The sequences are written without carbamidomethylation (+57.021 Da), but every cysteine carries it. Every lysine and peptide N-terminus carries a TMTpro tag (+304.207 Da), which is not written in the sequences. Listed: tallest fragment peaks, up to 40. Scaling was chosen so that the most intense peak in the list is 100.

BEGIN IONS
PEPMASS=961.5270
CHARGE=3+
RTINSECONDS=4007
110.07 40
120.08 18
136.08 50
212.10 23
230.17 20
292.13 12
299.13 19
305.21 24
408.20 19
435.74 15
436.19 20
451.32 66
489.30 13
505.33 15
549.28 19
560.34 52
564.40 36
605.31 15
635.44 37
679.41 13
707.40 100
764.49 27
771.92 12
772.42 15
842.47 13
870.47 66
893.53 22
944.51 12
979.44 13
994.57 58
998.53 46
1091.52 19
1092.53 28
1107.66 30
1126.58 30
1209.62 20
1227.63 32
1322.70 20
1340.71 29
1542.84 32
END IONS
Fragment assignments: y1 at 451.32, y2 at 564.40, y3 at 635.44, y4 at 764.49, y5 at 893.53, y6 at 994.57, y7 at 1107.66, y11 at 1542.84, y11++ at 771.92, b2 at 489.30, b3 at 560.34, b4 at 707.40, b5 at 870.47, b6 at 998.53, b7 at 1126.58, b8 at 1227.63, b9 at 1340.71, b8-H2O at 1209.62, b9-H2O at 1322.70, a4 at 679.41, a5 at 842.47, int PN at 212.10, int YQ at 292.13, int PNS at 299.13, int PNSH at 436.19, int PNSHL at 549.28, imm(H) at 110.07, imm(F) at 120.08, imm(Y) at 136.08, intact tag at 305.21, y11++ isotope at 772.42
Best hit: PSAFYQQTLPNSHLTEEALK
Assignment confidence: 99%
Modifications: only the fixed ones; Explained intensity: 87%; Bond coverage: 15 of 19; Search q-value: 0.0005

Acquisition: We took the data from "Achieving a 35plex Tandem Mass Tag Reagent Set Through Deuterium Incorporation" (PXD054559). The sample was taken from Homo sapiens. The sample: material: cells. Proteins were cut into peptides with trypsin. The data were collected using HCD fragmentation.